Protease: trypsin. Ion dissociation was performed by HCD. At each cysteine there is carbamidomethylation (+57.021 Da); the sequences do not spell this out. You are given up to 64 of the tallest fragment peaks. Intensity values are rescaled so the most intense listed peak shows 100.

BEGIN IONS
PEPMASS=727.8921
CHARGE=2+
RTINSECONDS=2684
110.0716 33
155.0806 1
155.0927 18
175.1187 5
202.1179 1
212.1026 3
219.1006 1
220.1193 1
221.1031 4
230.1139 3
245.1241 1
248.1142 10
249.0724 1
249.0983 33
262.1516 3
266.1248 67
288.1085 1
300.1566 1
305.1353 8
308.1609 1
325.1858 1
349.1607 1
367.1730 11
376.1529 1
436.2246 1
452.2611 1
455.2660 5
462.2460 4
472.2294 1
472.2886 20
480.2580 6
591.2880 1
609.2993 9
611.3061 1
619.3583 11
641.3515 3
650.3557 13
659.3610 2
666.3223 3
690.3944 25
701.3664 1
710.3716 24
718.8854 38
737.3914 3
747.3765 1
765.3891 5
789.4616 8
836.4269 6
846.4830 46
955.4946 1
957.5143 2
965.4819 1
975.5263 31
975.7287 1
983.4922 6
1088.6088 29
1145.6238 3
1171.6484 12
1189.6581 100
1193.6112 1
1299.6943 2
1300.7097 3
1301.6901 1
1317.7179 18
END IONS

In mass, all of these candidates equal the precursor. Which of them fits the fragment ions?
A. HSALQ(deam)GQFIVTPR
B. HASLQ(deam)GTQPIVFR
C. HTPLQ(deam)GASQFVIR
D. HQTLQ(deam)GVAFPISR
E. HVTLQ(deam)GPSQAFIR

Option D. b and y ions that find a matching peak: 5 for A, 3 for B, 3 for C, 20 for D and 3 for E.

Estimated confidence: confident, 99%
Peak identities:
ion	m/z
immonium H	110.0716
y1	175.1187
int QT-CO	202.1179
int QT-H2O	212.1026
int QT	230.1139
y2-NH3	245.1241
b2-H2O	248.1142
b2-NH3	249.0983
y2	262.1516
b2	266.1248
int LQ(deam)G	300.1566
b3-H2O	349.1607
b3	367.1730
a4	452.2611
y4-NH3	455.2660
b4-H2O	462.2460
y4	472.2886
b4	480.2580
b5-H2O	591.2880
b5	609.2993
y5	619.3583
y12-H2O 2+	650.3557
y12 2+	659.3610
b6	666.3223
y6	690.3944
precursor-H2O 2+	718.8854
a7	737.3914
b7-H2O	747.3765
b7	765.3891
y7	789.4616
b8	836.4269
y8	846.4830
a9	955.4946
y9-H2O	957.5143
b9-H2O	965.4819
y9	975.5263
b9	983.4922
y10	1088.6088
y11-H2O	1171.6484
y11	1189.6581
y12-H2O	1299.6943
y12	1317.7179